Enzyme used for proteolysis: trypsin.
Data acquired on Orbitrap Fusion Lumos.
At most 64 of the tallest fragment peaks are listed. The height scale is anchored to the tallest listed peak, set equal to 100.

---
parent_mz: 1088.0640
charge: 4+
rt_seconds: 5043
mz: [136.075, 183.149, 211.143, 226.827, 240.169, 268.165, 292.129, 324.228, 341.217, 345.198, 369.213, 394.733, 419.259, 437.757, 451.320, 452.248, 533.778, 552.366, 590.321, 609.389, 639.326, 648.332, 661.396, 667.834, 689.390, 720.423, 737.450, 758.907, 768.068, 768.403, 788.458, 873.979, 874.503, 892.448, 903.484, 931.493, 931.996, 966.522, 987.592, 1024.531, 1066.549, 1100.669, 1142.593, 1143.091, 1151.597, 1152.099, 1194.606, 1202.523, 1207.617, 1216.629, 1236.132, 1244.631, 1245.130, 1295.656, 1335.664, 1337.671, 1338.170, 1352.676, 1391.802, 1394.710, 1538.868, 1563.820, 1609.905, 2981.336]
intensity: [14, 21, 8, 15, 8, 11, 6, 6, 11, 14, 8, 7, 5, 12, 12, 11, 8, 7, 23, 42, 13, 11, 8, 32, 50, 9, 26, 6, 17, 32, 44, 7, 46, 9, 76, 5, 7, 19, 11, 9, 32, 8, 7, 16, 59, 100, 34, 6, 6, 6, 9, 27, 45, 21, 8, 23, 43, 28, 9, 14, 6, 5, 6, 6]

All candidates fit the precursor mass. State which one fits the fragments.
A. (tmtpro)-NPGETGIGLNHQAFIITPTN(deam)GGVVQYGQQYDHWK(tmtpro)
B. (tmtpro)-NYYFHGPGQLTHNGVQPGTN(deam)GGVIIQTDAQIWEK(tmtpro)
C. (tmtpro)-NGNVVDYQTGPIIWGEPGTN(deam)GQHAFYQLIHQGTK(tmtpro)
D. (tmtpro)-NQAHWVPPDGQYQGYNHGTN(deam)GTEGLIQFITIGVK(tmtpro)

Option C, (tmtpro)-NGNVVDYQTGPIIWGEPGTN(deam)GQHAFYQLIHQGTK(tmtpro). Per candidate, the matched b and y ions number 4 for A, 4 for B, 26 for C and 3 for D.

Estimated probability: 0.95
Fragment assignments:
136.075 → imm(Y)
183.149 → PI-CO internal
211.143 → PI internal
268.165 → GPI internal
292.129 → YQ internal
324.228 → PII internal
369.213 → TGPI internal
419.259 → b1
437.757 → y5++
451.320 → y1
552.366 → y2
590.321 → b3
609.389 → y3
661.396 → a4
689.390 → b4
720.423 → y4-NH3
737.450 → y4
768.068 → y18+++
768.403 → y18+++ M+1
788.458 → b5
873.979 → y12++
874.503 → y5
903.484 → b6
966.522 → y14++
987.592 → y6
1066.549 → b7
1100.669 → y7
1142.593 → y18-H2O++
1143.091 → y18-NH3++
1151.597 → y18++
1152.099 → y18++ M+1
1194.606 → b8
1207.617 → y19-NH3++
1244.631 → y20++
1245.130 → y20++ M+1
1295.656 → b9
1337.671 → y21++
1338.170 → y21++ M+1
1352.676 → b10
1391.802 → y9
1538.868 → y10
1609.905 → y11